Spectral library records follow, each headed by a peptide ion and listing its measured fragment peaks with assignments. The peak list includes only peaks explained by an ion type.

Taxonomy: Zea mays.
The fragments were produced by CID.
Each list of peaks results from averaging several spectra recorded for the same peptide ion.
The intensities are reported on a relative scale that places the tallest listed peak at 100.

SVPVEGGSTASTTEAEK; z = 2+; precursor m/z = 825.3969
159.112: 8 "a2";
326.173: 29 "int PVE";
732.359: 81 "y15 2+";
765.364: 31 "y7";
836.400: 22 "y8";
937.453: 12 "y9";
1024.489: 11 "y10";
1081.527: 8 "y11";
1138.535: 81 "y12";
1249.569: 20 "y13-H2O";
1250.558: 6 "y13-NH3";
1267.581: 100 "y13";
1366.629: 5 "y14";
1367.643: 6 "y14 isotope";
1463.715: 12 "y15"
Conf.: 0.99

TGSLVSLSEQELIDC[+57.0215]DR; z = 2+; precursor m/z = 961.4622
331.192: 14 "a4";
341.176: 19 "b4-H2O";
359.185: 33 "b4";
430.257: 30 "a5";
440.243: 22 "b5-H2O";
450.170: 21 "y3";
458.254: 62 "b5";
527.274: 21 "b6-H2O";
545.286: 27 "b6";
565.195: 100 "y4";
630.373: 14 "a7";
640.356: 47 "b7-H2O";
658.366: 41 "b7";
678.277: 52 "y5";
727.385: 15 "b8-H2O";
745.398: 20 "b8";
782.359: 12 "y13 2+";
791.360: 38 "y6";
874.438: 17 "b9";
920.401: 36 "y7";
952.444: 29 "precursor-H2O 2+";
952.945: 44 "precursor-NH3 2+";
1002.496: 15 "b10";
1048.460: 31 "y8";
1131.540: 15 "b11";
1177.500: 22 "y9";
1244.621: 16 "b12";
1264.531: 49 "y10";
1357.709: 12 "b13";
1377.615: 12 "y11";
1464.646: 27 "y12"
Conf.: 0.99

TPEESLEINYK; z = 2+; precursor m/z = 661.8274
310.172: 12 "y2";
328.143: 10 "b3";
356.138: 7 "int PEE";
407.185: 8 "y3-NH3";
424.210: 20 "y3";
457.186: 11 "b4";
537.293: 20 "y4";
544.219: 9 "b5";
602.288: 8 "y10-H2O 2+";
602.787: 11 "y10-NH3 2+";
611.293: 100 "y10 2+";
639.290: 9 "b6-H2O";
652.810: 21 "precursor-H2O 2+";
657.300: 6 "b6";
666.336: 27 "y5";
685.296: 13 "int PEESLE";
768.331: 5 "b7-H2O";
779.419: 22 "y6";
786.341: 17 "b7";
849.417: 7 "y7-NH3";
866.448: 47 "y7";
995.490: 36 "y8";
1106.527: 6 "y9-H2O";
1107.515: 5 "y9-H2O isotope";
1124.530: 35 "y9";
1221.587: 5 "y10"
Conf.: 0.99

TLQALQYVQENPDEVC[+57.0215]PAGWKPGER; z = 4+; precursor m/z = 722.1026
342.124: 10 "int PDE";
343.192: 14 "b3";
458.228: 29 "y4";
499.255: 18 "y9 2+";
527.309: 21 "b5";
533.244: 28 "y14 3+";
579.273: 20 "y10 2+";
628.804: 10 "y11 2+";
637.358: 10 "b6-H2O";
638.342: 18 "b6-NH3";
655.369: 32 "b6";
693.326: 16 "y12 2+";
750.839: 20 "y13 2+";
799.364: 100 "y14 2+";
818.430: 41 "b7";
829.420: 15 "y7";
856.385: 27 "y15 2+";
917.499: 17 "b8";
920.905: 31 "y16 2+";
984.934: 22 "y17 2+";
997.508: 38 "y9";
1034.472: 9 "y18 2+";
1034.964: 13 "y18 2+ isotope";
1157.537: 13 "y10"
Conf.: 0.99

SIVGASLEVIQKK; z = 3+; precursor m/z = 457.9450
147.116: 50 "y1";
173.130: 75 "a2";
201.123: 100 "b2";
429.285: 50 "y7 2+";
472.798: 50 "y8 2+";
536.827: 50 "y10 2+";
586.360: 100 "y11 2+";
744.450: 50 "y6";
857.561: 50 "y7"
Conf.: 0.99

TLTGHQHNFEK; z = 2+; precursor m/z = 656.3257
258.140: 18 "y2-H2O";
423.215: 30 "y3";
445.210: 25 "b8 2+";
470.216: 22 "y7 2+";
482.262: 22 "a5";
498.728: 25 "y8 2+";
510.228: 15 "b9-NH3 2+";
510.260: 31 "b5";
518.744: 22 "b9 2+";
537.256: 44 "y4";
540.245: 17 "y9-H2O 2+";
540.742: 31 "y9-NH3 2+";
549.251: 100 "y9 2+";
574.253: 18 "b10-H2O 2+";
583.263: 43 "b10 2+";
605.794: 28 "y10 2+";
638.311: 44 "b6";
647.309: 58 "precursor-H2O 2+";
674.315: 59 "y5";
775.372: 29 "b7";
784.363: 14 "y6-H2O";
785.351: 30 "y6-NH3";
802.371: 61 "y6";
889.414: 27 "b8";
939.435: 28 "y7";
996.451: 60 "y8";
1036.484: 27 "b9";
1080.473: 13 "y9-NH3";
1081.474: 14 "y9-NH3 isotope";
1097.497: 83 "y9";
1165.529: 22 "b10"
Conf.: 0.99